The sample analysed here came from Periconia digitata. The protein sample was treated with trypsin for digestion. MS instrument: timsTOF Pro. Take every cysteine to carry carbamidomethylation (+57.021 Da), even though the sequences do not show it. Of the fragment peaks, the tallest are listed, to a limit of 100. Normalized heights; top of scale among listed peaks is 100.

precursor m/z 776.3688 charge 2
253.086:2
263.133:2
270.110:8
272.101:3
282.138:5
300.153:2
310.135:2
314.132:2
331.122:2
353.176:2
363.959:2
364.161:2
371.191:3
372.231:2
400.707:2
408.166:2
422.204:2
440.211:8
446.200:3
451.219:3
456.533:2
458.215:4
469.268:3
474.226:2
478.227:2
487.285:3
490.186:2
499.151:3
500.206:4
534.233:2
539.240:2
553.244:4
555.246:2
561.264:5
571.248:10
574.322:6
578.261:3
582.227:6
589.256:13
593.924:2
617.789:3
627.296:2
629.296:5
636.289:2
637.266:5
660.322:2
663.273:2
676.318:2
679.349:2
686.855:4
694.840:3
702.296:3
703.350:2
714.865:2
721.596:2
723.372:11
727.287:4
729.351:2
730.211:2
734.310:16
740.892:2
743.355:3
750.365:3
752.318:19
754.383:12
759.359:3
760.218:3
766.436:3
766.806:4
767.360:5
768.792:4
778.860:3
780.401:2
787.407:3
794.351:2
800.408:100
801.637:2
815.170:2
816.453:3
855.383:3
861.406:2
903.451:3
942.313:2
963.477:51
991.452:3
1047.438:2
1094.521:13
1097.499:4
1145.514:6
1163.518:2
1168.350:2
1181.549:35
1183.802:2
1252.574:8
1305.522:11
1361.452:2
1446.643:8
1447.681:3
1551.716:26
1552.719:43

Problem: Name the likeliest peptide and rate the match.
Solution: EAVASMYPESPATAK - 0.99

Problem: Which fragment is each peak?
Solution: 282.138 = b3-H2O; 300.153 = b3; 314.132 = internal PES; 353.176 = b4-H2O; 371.191 = b4; 372.231 = y4-H2O; 400.707 = y8^2+; 440.211 = b5-H2O; 458.215 = b5; 469.268 = y5-H2O; 487.285 = y5; 539.240 = y10-NH3^2+; 561.264 = a6; 571.248 = b6-H2O; 574.322 = y6; 589.256 = b6; 617.789 = y12-H2O^2+; 676.318 = y13^2+; 703.350 = y7; 734.310 = b7-H2O; 752.318 = b7; 767.360 = p-H2O^2+; 800.408 = y8; 963.477 = y9; 1047.438 = b10-H2O; 1094.521 = y10; 1163.518 = y11-H2O; 1181.549 = y11; 1252.574 = y12; 1551.716 = p; 1552.719 = p iso1

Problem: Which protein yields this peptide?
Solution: AAA+ ATPase domain-containing protein (PDIGIT_LOCUS6185, A0A9W4UD28), residues 294 to 308.

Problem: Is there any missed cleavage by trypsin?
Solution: None were missed.

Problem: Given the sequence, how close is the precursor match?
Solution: Theoretical m/z = 776.3716, thus error = -3.6 ppm.